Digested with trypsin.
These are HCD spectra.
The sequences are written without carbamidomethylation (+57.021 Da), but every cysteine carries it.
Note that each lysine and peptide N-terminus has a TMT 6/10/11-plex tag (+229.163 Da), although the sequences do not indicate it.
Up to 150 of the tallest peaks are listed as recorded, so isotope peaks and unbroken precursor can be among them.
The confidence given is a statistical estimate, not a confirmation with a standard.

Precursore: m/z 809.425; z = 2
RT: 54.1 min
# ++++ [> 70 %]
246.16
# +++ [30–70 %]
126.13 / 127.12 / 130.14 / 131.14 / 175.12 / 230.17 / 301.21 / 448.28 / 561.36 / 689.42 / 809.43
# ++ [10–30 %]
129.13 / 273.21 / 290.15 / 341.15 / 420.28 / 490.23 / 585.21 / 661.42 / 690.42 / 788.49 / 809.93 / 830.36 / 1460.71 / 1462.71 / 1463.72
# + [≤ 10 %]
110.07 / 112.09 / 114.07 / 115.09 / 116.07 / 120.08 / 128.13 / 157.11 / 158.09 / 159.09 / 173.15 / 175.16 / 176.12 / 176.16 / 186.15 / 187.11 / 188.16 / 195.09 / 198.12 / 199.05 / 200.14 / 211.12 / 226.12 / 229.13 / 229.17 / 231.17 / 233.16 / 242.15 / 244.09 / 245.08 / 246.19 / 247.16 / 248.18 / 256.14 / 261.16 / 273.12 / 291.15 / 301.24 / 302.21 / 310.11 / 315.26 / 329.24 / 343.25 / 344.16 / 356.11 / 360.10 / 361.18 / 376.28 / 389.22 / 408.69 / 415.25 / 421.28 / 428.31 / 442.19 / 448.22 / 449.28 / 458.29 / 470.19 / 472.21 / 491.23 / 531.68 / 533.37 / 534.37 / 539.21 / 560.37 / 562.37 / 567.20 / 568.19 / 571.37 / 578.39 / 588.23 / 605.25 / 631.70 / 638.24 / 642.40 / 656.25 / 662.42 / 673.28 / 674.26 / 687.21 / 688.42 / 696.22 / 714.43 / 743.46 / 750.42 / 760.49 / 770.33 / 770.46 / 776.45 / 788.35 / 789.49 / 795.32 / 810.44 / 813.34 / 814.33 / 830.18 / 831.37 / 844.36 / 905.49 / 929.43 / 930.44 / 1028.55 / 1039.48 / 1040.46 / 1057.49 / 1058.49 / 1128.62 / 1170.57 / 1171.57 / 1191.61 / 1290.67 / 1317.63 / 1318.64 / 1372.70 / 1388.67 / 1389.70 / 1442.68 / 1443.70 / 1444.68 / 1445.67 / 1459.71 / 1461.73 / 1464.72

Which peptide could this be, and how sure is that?
AFIQVPQDEDAR
Probability correct: 99%

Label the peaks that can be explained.
246.16 → y2
689.42 → b4
230.17 → intact tag
448.28 → b2
809.43 → prec(2+)
301.21 → b1
131.14 → tag reporter
130.14 → tag reporter
175.12 → y1
126.13 → tag reporter
561.36 → b3
127.12 → tag reporter
830.36 → y7
490.23 → y4
788.49 → b5
809.93 → prec(2+) M+1
273.21 → a1
129.13 → tag reporter
420.28 → a2
690.42 → b4 M+1
661.42 → a4
341.15 → int. PQD
585.21 → int. PQDED
533.37 → a3
1170.57 → y10
929.43 → y8
1317.63 → y11
813.34 → y7-NH3
158.09 → y1-NH3
226.12 → int. PQ
128.13 → tag reporter
1057.49 → y9
229.13 → y2-NH3
361.18 → y3
760.49 → a5
470.19 → int. PQDE
831.37 → y7 M+1
247.16 → y2 M+1
1040.46 → y9-NH3
449.28 → b2 M+1
562.37 → b3 M+1
789.49 → b5 M+1
389.22 → int. FIQ
605.25 → y5
344.16 → y3-NH3
1318.64 → y11 M+1
242.15 → int. IQ
302.21 → b1 M+1
491.23 → y4 M+1
1058.49 → y9 M+1
231.17 → intact tag M+1
1372.70 → b10
112.09 → immonium R-NH3
360.10 → int. DED
656.25 → int. PQDEDA
930.44 → y8 M+1
198.12 → int. PQ-CO
588.23 → y5-NH3
233.16 → int. FI-CO
1171.57 → y10 M+1
176.12 → y1 M+1
244.09 → int. QD
421.28 → a2 M+1
261.16 → int. FI
662.42 → a4 M+1
1128.62 → b8
120.08 → immonium F
472.21 → y4-H2O
814.33 → y7-NH3 M+1
534.37 → a3 M+1
157.11 → y1-H2O
245.08 → int. DE
1039.48 → y9-H2O

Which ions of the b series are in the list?
b1, b2, b3, b4, b5, b8 and b10.

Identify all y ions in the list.
y1, y2, y3, y4, y5, y7, y8, y9, y10 and y11.